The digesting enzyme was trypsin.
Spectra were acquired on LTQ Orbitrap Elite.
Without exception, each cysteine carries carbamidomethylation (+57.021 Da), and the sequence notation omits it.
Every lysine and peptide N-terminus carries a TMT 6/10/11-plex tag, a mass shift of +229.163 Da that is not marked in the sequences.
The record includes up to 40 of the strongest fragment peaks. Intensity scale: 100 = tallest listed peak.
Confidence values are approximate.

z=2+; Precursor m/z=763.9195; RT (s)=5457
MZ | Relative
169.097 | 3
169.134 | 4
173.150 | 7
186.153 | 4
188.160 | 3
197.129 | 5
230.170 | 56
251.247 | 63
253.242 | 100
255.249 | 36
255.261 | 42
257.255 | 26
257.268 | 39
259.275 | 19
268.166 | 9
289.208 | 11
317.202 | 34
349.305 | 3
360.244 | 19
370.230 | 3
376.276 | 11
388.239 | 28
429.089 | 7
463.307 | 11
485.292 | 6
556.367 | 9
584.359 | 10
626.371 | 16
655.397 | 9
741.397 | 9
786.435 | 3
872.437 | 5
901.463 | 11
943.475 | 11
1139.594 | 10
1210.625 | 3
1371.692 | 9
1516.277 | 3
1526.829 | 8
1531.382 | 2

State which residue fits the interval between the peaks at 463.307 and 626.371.
The separation is 163.064, consistent with tyrosine (Y) at residue mass 163.063.

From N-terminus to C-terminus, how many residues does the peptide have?
10 residues.

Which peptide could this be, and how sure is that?
1) SAPVAMDYSK, 0.99

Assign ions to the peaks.
m/z 230.170: tag ion
m/z 268.166: int APV
m/z 289.208: a1
m/z 317.202: b1
m/z 360.244: a2
m/z 370.230: b2-18
m/z 376.276: y1
m/z 388.239: b2
m/z 463.307: y2
m/z 485.292: b3
m/z 556.367: a4
m/z 584.359: b4
m/z 626.371: y3
m/z 655.397: b5
m/z 741.397: y4
m/z 786.435: b6
m/z 872.437: y5
m/z 901.463: b7
m/z 943.475: y6
m/z 1139.594: y8
m/z 1210.625: y9
m/z 1526.829: prec

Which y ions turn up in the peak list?
y1, y2, y3, y4, y5, y6, y8 and y9.

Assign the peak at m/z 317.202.
The peak at m/z 317.202 is b1: the first residue (S), charge 1+.

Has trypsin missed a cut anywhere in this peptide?
Count: 0.

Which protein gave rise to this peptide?
Aldehyde dehydrogenase 16 family, member A1 (A0A3Q2FW60), residues 475 to 484.